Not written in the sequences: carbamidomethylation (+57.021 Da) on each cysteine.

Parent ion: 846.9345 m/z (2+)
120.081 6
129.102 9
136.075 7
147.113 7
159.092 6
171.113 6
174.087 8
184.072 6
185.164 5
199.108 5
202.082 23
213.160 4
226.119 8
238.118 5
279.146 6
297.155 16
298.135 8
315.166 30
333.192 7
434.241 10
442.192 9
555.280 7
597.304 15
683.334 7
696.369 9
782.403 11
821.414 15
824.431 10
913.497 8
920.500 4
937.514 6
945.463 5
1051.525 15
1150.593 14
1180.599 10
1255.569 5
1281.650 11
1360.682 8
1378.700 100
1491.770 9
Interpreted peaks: 147.113 is y1 +K; 333.192 is y2 +W; 434.241 is y3 +T; 597.304 is y4 +Y; 696.369 is y5 +V; 824.431 is y6 +Q; 937.514 is y7 +L; 1180.599 is y9 +NE; 1281.650 is y10 +T; 1378.700 is y11 +P; 202.082 is b2 +NS; 315.166 is b3 +L; 1360.682 is b12; 129.102 is y1-H2O; 184.072 is b2-H2O; 297.155 is b3-H2O; 174.087 is a2; 171.113 is internal-PT-CO; 199.108 is internal-PT; 442.192 is internal-PTNE; 555.280 is internal-PTNEL; 683.334 is internal-PTNELQ; 136.075 is imm. Y; 159.092 is imm. W
Interpretation: NSLPTNELQVYTWK (0.99)
PTMs: none
Formula: C77H117N19O24
Calculated mass: 1691.8519 Da
From protein: 18 kDa Sin3-associated polypeptide (NEMVEDRAFT_v1g226633, A7RY60)
Neutral mass: 1691.854 Da
Order not fixed by the main ion series: N1-S2, N6-E7

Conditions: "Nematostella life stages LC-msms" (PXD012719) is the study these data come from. The analysed material came from Nematostella vectensis. Protease: trypsin. Measurements were performed with Q Exactive as the instrument. Processing: isotope clusters collapsed and converted to charge 1; other peaks left as measured.